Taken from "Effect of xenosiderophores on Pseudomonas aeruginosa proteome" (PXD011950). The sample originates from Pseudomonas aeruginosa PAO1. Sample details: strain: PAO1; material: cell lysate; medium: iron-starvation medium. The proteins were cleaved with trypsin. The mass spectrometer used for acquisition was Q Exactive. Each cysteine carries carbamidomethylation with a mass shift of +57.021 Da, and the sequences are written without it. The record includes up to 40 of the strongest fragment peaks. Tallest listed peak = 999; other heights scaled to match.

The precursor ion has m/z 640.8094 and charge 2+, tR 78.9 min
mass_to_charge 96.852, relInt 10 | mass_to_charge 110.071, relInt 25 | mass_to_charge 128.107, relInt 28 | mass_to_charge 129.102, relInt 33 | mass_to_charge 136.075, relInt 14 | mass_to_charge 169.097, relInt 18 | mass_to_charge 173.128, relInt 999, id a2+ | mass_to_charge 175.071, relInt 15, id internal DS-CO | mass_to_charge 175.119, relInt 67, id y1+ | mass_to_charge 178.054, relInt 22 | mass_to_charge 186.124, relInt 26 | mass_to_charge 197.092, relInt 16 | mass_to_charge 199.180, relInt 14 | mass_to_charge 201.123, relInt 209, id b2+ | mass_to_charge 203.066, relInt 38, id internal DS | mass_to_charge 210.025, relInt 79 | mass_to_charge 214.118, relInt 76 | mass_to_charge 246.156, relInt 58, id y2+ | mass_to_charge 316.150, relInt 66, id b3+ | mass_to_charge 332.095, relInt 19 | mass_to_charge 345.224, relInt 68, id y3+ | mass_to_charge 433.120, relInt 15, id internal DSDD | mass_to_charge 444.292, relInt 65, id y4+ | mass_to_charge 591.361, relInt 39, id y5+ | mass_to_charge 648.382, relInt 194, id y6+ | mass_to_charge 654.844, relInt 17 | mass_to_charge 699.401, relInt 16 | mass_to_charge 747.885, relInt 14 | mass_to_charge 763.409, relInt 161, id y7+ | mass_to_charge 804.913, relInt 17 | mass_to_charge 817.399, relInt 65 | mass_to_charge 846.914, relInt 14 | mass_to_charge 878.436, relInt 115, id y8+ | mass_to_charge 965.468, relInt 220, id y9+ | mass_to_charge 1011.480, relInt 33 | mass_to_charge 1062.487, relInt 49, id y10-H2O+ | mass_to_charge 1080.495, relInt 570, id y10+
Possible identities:
* SIDSDDGFVVAR: 99%
PTMs: none | Formula: C54H85N15O21 | Monoisotopic mass: 1279.6044 Da | Mass error: -0.2 ppm | Bond coverage: 10 of 11 | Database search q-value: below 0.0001 | Species: Pseudomonas aeruginosa | Order not shown by the fragments: S1-I2